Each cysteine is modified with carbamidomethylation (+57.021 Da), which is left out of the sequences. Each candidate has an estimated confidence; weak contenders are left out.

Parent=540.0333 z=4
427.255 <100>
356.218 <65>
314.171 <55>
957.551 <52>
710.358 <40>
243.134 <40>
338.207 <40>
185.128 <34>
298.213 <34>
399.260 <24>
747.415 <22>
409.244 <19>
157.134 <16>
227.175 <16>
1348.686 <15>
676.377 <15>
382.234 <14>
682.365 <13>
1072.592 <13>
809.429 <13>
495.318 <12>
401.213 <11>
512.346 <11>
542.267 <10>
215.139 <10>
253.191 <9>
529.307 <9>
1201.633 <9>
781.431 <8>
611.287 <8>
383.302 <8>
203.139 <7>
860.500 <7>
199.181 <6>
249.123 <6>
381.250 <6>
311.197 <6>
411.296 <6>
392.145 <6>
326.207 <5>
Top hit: GVNRDPAVFEDPLAFKPER
Certainty: 99%
Modifications: none; Calculated mass: 2156.1015 Da; Mass error: +1.2 ppm; Protein's organism: Sordaria macrospora; Residues the ladder does not order: G1-D5, P6-A7, P17-R19
Fragment assignments: 957.551 -> y8, 710.358 -> b7, 747.415 -> y6, 1348.686 -> y11, 676.377 -> y5, 682.365 -> a7, 1072.592 -> y9, 809.429 -> b8, 401.213 -> y3, 542.267 -> b5, 529.307 -> y4, 1201.633 -> y10, 781.431 -> a8, 860.500 -> y7, 392.145 -> internal FED

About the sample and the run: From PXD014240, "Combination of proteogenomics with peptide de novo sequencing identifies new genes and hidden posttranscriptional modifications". Source organism: Sordaria macrospora. Sample conditions: strain: R19027 (wild type); genotype: wild type; genome: PRJNA391581; material: mycelium; time: 7 days; medium: BMM liquid medium; method: trypsin digestion, pH 8. Protease for the digest: trypsin.